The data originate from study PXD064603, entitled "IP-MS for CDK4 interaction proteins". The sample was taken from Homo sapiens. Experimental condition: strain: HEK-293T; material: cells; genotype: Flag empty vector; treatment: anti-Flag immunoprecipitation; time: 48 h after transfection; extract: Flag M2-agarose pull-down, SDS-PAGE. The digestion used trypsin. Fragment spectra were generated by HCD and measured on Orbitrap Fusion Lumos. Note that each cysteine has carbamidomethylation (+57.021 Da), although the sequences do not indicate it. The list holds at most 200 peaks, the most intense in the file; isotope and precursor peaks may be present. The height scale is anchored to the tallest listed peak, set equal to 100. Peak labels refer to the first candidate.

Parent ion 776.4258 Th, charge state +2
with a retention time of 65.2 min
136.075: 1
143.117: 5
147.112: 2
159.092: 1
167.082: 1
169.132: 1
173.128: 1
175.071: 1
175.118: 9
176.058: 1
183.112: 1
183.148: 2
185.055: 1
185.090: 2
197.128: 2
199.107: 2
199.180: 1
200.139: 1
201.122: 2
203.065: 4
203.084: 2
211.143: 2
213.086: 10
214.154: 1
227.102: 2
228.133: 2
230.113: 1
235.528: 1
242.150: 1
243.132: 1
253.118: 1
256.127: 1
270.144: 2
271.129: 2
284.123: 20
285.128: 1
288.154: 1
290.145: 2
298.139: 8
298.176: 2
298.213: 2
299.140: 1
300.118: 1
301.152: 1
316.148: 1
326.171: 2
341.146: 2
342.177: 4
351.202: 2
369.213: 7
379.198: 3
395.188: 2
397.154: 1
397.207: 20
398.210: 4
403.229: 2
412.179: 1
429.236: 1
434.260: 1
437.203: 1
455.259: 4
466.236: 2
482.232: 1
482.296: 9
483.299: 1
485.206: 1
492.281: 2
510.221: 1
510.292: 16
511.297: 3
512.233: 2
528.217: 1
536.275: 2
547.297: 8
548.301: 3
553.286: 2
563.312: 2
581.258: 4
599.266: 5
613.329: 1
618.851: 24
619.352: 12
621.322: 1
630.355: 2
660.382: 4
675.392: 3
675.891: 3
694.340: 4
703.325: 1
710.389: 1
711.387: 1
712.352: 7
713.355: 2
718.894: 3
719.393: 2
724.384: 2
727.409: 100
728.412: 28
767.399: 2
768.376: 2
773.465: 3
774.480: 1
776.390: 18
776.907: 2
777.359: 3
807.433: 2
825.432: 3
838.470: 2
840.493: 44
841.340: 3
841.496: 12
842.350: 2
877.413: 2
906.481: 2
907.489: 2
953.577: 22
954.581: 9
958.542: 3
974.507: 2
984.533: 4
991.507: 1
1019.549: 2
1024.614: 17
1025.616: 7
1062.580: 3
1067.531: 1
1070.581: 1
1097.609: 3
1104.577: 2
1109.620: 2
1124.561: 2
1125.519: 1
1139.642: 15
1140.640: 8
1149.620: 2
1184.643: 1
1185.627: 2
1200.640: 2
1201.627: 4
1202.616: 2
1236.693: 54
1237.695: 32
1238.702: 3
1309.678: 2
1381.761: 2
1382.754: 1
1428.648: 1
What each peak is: 175.118 y1 +R, 290.145 y2 +D, 403.229 y3 +L, 630.355 y5 +NL, 727.409 y6 +P, 840.493 y7 +L, 953.577 y8 +L, 1024.614 y9 +A, 1139.642 y10 +D, 1236.693 y11 +P, 618.851 y11++, 675.392 y12++ +L, 203.065 b2 +N[Deamidated]S, 316.148 b3 +L, 599.266 b6 +PDA, 712.352 b7 +L, 825.432 b8 +L, 1149.620 b11 +PNL, 613.329 y5-NH3, 710.389 y6-NH3, 185.055 b2-H2O, 298.139 b3-H2O, 395.188 b4-H2O, 510.221 b5-H2O, 581.258 b6-H2O, 694.340 b7-H2O, 175.071 a2, 288.154 a3, 173.128 internal SL-CO, 183.112 internal SL-H2O, 183.148 internal LP-CO, 185.090 internal PD-CO, 200.139 internal NL-CO, 201.122 internal SL, 211.143 internal LP, 213.086 internal PD, 228.133 internal NL, 284.123 internal PDA, 298.176 internal SLP, 298.213 internal ALL, 326.171 internal LPD, 397.207 internal LPDA, 510.292 internal PDALL, 285.128 internal PDA iso1, 299.140 b3-H2O iso1, 398.210 internal LPDA iso1, 511.297 internal PDALL iso1, 619.352 y11++ iso1, 675.891 y12++ iso1, 713.355 b7 iso1, 728.412 y6 iso1, 841.496 y7 iso1, 954.581 y8 iso1, 1025.616 y9 iso1, 1140.640 y10 iso1, 1237.695 y11 iso1, 1238.702 y11 iso2
What it could be:
#1 N[Deamidated]SLPDALLPNLLDR (confidence 99%)
PTMs: deamidation on N1
Theoretical neutral mass: 1550.8304 Da
Matched intensity: 73%
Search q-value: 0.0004
Source protein: Dedicator of cytokinesis protein 7 (DOCK7, Q96N67)
Order not shown by the fragments: N1-S2, N10-L11